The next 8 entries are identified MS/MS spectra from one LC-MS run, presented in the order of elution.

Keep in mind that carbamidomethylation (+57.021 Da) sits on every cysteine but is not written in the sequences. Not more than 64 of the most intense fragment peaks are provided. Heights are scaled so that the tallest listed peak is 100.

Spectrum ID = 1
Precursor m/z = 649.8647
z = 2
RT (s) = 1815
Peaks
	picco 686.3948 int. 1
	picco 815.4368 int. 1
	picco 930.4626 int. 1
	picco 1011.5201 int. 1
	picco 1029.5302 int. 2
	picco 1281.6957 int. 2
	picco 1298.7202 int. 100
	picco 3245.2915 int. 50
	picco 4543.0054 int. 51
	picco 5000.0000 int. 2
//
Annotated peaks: 686.3948 y6+ | 815.4368 y7+ | 930.4626 y8+ | 1011.5201 b9+ | 1029.5302 y9+ | 1298.7202 precursor+
Potential peptides:
1) IRVDENGNIIR, probability 90%

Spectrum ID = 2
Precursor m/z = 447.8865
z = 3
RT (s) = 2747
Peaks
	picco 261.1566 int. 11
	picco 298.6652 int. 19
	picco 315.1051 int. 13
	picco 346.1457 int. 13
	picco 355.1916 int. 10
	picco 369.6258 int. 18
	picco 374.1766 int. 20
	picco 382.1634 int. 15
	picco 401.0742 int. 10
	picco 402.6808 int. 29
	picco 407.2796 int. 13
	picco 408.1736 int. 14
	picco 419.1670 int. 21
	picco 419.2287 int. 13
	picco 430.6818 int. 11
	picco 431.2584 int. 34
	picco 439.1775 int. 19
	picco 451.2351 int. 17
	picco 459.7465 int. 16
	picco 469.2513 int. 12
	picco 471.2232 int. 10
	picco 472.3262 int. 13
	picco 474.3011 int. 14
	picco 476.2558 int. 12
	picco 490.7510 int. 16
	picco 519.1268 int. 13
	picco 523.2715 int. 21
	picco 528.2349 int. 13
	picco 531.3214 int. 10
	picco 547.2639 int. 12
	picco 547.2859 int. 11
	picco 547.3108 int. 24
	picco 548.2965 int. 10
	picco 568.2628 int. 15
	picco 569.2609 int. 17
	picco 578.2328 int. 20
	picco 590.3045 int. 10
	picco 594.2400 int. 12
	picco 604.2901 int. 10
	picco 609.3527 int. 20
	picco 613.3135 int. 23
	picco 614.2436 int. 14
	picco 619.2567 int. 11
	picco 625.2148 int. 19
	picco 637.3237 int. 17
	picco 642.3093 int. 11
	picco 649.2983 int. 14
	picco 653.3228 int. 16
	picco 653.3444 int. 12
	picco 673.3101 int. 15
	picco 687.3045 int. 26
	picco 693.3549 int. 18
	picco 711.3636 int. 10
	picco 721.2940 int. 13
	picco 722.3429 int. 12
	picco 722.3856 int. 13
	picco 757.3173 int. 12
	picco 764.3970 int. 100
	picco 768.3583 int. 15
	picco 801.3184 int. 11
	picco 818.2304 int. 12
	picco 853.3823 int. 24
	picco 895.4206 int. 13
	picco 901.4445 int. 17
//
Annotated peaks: 261.1566 y2+ | 431.2584 y4+ | 451.2351 y8++ | 490.7510 y9-H2O++ | 649.2983 b6+ | 693.3549 y6+ | 764.3970 y7+ | 901.4445 y8+
Potential peptides:
1) DIDPHAFDGLNK, probability 90%

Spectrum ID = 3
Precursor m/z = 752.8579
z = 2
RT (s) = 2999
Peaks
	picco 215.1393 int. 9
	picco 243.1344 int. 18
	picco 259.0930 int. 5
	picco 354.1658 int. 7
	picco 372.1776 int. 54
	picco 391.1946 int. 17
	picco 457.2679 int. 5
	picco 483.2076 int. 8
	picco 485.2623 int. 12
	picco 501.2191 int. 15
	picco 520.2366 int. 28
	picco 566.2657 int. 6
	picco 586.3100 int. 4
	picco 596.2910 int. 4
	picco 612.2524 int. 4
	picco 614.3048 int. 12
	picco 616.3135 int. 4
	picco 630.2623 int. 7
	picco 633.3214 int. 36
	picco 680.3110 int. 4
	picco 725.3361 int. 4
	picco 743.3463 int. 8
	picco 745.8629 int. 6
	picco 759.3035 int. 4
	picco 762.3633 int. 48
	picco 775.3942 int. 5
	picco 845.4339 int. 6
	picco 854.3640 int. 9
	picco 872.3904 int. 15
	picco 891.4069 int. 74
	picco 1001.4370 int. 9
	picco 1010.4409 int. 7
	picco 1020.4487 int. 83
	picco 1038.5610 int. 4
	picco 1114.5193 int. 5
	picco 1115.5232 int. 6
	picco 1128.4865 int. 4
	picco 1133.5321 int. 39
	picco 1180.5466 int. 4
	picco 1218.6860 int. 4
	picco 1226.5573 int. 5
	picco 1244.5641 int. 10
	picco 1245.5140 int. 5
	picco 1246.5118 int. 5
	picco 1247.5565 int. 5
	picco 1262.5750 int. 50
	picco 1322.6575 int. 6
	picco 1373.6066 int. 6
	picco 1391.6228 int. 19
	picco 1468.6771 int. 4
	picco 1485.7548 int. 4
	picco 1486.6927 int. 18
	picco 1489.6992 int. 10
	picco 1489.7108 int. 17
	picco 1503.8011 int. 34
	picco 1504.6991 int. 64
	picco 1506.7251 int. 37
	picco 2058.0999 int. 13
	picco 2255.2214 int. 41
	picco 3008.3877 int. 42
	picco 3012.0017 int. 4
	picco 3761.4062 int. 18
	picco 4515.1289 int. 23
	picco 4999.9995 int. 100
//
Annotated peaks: 215.1393 a2+ | 243.1344 b2+ | 259.0930 internal EE | 354.1658 b3-H2O+ | 372.1776 b3+ | 391.1946 y3+ | 457.2679 a4+ | 485.2623 b4+ | 501.2191 internal EELE | 520.2366 y4+ | 586.3100 a5+ | 596.2910 b5-H2O+ | 614.3048 b5+ | 633.3214 y5+ | 725.3361 b6-H2O+ | 743.3463 b6+ | 762.3633 y6+ | 872.3904 b7+ | 891.4069 y7+ | 1020.4487 y8+ | 1114.5193 b9+ | 1115.5232 y9-H2O+ | 1133.5321 y9+ | 1244.5641 y10-H2O+ | 1262.5750 y10+ | 1373.6066 y11-H2O+ | 1391.6228 y11+ | 1504.6991 precursor+
Potential peptides:
1) IEELEEELESER, probability 99%

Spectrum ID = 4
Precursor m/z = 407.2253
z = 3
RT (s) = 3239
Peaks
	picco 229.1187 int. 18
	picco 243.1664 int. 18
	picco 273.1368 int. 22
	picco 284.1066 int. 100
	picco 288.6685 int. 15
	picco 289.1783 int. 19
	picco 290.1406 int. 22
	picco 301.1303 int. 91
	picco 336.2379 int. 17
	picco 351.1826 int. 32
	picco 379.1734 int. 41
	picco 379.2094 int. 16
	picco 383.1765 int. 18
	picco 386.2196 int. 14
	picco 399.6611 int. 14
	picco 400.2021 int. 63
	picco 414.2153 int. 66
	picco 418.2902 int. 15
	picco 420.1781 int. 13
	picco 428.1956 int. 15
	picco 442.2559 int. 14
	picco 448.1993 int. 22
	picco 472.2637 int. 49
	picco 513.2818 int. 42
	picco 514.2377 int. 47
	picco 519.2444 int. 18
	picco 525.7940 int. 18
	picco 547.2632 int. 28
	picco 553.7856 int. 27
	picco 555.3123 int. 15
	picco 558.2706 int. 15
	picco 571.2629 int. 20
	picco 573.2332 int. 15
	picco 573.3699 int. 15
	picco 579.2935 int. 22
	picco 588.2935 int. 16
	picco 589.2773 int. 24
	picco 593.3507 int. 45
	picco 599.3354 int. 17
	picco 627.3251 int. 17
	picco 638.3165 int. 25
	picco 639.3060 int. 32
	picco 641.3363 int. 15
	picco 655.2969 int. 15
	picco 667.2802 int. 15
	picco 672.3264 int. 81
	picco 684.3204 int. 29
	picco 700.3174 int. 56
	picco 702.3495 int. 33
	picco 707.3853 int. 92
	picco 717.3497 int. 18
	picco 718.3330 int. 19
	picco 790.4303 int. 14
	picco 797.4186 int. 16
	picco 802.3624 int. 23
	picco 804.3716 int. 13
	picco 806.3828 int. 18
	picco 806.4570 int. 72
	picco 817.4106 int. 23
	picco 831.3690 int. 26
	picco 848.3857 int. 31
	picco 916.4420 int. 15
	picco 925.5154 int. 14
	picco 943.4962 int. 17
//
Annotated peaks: 243.1664 y2-NH3+ | 386.2196 a3+ | 414.2153 b3+ | 448.1993 internal NWF | 472.2637 y7++ | 513.2818 b4+ | 514.2377 internal YHVN | 547.2632 internal VNWF | 553.7856 y8++ | 593.3507 y4+ | 627.3251 b5+ | 707.3853 y5+ | 806.4570 y6+ | 943.4962 y7+
Potential peptides:
1) IYHVNWFLK, probability 98%

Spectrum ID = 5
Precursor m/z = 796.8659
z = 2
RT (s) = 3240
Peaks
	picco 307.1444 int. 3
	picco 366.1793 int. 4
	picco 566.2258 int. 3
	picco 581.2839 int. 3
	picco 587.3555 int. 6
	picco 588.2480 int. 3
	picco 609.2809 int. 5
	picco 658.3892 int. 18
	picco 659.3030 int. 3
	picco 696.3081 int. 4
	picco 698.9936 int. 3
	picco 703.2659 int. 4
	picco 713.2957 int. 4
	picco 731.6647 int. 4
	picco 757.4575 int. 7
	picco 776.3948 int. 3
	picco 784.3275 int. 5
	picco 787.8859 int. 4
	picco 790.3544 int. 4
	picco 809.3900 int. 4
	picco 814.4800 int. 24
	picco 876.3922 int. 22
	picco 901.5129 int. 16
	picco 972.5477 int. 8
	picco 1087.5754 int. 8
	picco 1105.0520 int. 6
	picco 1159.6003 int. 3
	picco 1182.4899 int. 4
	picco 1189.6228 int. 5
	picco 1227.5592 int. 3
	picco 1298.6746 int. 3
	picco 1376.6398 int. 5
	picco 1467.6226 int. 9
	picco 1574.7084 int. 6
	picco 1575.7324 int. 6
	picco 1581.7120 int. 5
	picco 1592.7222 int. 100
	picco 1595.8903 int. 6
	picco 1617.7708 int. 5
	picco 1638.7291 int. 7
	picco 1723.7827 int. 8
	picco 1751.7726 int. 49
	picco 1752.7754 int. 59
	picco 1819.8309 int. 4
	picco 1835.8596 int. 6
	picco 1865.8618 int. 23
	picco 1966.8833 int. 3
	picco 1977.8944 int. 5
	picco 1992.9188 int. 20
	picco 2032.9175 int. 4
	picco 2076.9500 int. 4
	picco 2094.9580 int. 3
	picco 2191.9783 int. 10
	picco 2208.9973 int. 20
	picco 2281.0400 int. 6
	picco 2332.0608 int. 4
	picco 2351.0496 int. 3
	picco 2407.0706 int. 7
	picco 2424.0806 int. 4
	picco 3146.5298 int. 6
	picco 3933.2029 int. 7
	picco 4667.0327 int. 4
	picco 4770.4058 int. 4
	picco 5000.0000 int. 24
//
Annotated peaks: 307.1444 y2+ | 366.1793 b3+ | 566.2258 y5+ | 581.2839 a5+ | 609.2809 b5+ | 696.3081 b6+ | 713.2957 y6+ | 784.3275 y7+ | 809.3900 b7+ | 1227.5592 y11+ | 1592.7222 precursor+
Potential peptides:
1) HIDGWSLAFSGDCK, probability 90%

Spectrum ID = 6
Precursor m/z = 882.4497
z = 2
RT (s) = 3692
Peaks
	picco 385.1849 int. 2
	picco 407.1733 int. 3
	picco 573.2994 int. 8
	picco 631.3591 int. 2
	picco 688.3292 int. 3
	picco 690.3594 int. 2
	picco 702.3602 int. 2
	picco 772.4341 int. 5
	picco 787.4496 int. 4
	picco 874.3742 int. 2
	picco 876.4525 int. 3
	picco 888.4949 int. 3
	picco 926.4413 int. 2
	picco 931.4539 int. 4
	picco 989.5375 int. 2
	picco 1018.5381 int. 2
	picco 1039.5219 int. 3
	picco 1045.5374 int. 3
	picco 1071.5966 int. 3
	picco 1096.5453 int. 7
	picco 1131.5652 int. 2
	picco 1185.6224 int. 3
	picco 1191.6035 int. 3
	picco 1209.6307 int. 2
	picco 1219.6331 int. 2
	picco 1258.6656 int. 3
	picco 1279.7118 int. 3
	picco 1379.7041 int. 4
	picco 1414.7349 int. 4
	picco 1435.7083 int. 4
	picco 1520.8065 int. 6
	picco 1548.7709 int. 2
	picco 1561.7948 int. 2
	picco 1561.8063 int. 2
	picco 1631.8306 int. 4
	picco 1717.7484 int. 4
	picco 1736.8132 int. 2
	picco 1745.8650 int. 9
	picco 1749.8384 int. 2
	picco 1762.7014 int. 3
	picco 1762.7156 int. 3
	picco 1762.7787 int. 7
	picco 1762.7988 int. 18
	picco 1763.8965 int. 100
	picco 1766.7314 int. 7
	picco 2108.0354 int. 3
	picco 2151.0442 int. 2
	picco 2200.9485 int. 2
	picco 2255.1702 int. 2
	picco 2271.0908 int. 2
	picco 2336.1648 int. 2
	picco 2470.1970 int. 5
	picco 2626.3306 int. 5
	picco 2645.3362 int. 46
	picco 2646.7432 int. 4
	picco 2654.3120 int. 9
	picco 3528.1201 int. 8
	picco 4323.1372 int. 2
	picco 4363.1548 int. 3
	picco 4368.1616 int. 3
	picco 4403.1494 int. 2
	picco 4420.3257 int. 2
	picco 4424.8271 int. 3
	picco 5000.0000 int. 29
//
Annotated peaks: 407.1733 b3+ | 573.2994 y5+ | 688.3292 y6+ | 702.3602 b6-H2O+ | 931.4539 y8+ | 1191.6035 b10+ | 1258.6656 y11+ | 1520.8065 y13+ | 1763.8965 precursor+
Potential peptides:
1) GWYVTLIDKDPDSVR, probability 90%

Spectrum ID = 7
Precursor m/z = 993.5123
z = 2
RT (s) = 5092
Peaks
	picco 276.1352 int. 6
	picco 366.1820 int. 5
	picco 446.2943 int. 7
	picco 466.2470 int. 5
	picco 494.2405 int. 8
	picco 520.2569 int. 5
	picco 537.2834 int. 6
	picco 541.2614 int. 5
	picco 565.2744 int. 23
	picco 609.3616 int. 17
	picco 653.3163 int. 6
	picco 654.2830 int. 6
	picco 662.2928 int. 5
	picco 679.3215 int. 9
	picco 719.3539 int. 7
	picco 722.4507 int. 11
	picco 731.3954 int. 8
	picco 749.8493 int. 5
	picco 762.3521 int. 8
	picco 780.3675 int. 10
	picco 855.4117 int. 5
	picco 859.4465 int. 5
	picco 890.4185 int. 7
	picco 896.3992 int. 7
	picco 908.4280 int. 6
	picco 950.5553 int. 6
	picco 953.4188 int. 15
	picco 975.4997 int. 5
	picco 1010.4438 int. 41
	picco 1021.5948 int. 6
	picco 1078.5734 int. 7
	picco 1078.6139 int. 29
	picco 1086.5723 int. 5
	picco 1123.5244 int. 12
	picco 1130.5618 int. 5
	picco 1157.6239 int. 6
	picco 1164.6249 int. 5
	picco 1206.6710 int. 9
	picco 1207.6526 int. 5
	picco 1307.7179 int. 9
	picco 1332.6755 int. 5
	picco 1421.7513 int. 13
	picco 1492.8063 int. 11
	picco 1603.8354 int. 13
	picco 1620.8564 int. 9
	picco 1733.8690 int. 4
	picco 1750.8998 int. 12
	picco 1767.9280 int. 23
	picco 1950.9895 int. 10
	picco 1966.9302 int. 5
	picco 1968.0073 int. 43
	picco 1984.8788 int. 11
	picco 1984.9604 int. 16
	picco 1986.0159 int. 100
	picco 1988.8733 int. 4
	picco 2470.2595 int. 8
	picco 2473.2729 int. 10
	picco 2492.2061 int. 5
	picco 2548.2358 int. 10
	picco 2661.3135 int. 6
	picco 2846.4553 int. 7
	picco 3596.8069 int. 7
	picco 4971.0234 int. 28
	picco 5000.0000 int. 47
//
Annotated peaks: 366.1820 b3+ | 446.2943 y4+ | 466.2470 a4+ | 494.2405 b4+ | 537.2834 a5+ | 565.2744 b5+ | 609.3616 y5+ | 662.2928 b6-NH3+ | 679.3215 b6+ | 722.4507 y6+ | 762.3521 b7-H2O+ | 780.3675 b7+ | 890.4185 b8-H2O+ | 908.4280 b8+ | 950.5553 y8+ | 1021.5948 y9+ | 1078.6139 y10+ | 1206.6710 y11+ | 1307.7179 y12+ | 1421.7513 y13+ | 1492.8063 y14+ | 1603.8354 y15-NH3+ | 1620.8564 y15+ | 1750.8998 y16-NH3+ | 1767.9280 y16+
Potential peptides:
1) AFFQANTQGAEVLYSLVK, probability 90%

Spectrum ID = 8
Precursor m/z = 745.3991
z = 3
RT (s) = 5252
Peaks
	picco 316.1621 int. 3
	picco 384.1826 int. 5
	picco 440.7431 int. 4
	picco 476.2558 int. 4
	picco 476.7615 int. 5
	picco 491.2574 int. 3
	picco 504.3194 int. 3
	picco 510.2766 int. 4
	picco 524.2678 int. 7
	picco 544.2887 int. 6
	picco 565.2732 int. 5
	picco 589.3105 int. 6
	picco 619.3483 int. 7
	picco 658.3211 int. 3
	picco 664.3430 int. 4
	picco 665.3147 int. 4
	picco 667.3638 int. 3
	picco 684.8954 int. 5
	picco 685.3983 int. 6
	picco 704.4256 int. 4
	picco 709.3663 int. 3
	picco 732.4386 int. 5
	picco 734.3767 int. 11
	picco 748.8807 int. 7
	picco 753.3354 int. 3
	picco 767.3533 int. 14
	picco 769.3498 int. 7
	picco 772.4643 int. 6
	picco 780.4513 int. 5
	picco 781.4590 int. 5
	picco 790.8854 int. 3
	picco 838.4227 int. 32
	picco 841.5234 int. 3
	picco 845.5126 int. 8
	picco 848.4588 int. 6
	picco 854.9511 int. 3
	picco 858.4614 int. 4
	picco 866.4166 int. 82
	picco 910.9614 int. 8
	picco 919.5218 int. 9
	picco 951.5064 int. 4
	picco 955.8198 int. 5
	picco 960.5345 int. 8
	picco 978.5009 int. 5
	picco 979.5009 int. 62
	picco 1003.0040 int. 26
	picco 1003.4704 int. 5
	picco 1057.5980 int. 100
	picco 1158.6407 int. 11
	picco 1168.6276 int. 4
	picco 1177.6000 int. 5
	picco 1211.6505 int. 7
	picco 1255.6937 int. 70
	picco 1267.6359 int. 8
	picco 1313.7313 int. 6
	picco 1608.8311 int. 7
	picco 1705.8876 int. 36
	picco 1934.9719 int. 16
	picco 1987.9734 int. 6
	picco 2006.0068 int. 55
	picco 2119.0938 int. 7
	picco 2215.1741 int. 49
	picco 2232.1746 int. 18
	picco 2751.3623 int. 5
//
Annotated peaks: 384.1826 b7++ | 504.3194 y4+ | 524.2678 b5+ | 589.3105 b11++ | 619.3483 y11-H2O++ | 667.3638 internal PDIDLL | 684.8954 y12++ | 685.3983 y12++ M+1 | 732.4386 y6+ | 767.3533 b7+ | 838.4227 a8+ | 845.5126 y7+ | 866.4166 b8+ | 951.5064 y17-NH3++ | 960.5345 y8+ | 979.5009 b9+ | 1057.5980 y9+ | 1158.6407 y10+ | 1177.6000 b11+ | 1255.6937 y11+
Potential peptides:
1) MALAHENVLPTPDIDLLLMK, probability 98%

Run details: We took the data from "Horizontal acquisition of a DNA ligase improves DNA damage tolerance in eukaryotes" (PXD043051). Taxonomy: Adineta vaga. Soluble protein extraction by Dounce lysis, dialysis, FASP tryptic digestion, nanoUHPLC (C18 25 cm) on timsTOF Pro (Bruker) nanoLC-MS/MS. Experimental condition: material: whole animal soluble protein extract. For digestion, trypsin was used. The spectra were recorded on timsTOF Pro.